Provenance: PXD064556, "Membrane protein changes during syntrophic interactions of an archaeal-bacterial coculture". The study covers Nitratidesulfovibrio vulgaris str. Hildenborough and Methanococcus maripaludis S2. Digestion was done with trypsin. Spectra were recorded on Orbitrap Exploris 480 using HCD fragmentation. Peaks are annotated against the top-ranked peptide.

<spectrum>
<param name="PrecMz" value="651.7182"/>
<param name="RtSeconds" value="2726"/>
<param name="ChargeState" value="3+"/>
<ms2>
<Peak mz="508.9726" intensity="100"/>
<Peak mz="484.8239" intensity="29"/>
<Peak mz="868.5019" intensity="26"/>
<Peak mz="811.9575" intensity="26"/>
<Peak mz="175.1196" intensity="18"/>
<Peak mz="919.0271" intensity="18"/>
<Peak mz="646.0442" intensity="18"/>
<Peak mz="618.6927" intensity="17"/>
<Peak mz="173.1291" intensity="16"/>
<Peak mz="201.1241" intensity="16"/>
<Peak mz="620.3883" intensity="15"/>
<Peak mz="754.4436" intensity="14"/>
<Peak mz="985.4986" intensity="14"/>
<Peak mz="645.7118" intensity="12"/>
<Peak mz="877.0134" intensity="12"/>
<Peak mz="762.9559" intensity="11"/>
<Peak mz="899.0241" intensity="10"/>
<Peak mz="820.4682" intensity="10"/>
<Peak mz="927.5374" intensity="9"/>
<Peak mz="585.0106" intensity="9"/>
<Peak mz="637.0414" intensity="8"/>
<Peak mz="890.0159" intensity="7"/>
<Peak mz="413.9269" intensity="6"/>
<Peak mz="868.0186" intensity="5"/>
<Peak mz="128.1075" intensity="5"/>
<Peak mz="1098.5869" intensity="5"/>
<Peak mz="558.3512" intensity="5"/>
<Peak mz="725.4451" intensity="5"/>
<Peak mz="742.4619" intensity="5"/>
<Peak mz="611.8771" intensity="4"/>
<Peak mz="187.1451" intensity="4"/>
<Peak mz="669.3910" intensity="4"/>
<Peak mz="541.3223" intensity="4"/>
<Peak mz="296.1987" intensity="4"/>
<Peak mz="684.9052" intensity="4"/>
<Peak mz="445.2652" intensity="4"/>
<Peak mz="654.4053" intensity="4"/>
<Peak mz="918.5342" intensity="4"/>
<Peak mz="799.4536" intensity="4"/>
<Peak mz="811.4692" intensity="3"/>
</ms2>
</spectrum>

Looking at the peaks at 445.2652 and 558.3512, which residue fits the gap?
A residue mass of 113.0841, that of leucine or isoleucine (L/I), matches the observed gap of 113.0860.

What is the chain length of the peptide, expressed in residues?
It contains 17 residues.

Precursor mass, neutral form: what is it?
The expression (m/z − 1.00728) × 3 evaluates to 1952.133 Da.

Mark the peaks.
484.8239 y8^2 | 868.5019 y15-17^2 | 811.9575 b15^2 | 175.1196 y1 | 919.0271 y16-17^2 | 646.0442 parent-17^3 | 618.6927 y16^3 | 173.1291 a2 | 201.1241 b2 | 620.3883 y10^2 | 754.4436 y13-17^2 | 985.4986 b9 | 645.7118 parent-18^3 | 877.0134 y15^2 | 762.9559 y13^2 | 820.4682 y14^2 | 927.5374 y16^2 | 585.0106 y15^3 | 890.0159 b16^2 | 1098.5869 b10 | 558.3512 y4 | 725.4451 y6-17 | 611.8771 y10-17^2 | 669.3910 y11-17^2 | 541.3223 y4-17 | 296.1987 b3-18 | 445.2652 y3 | 654.4053 y5-17 | 918.5342 y16-18^2 | 811.4692 y14-18^2

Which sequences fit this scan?
VTIDGLDRDLLALLNRR
Confidence: firm
Competing matches: nothing close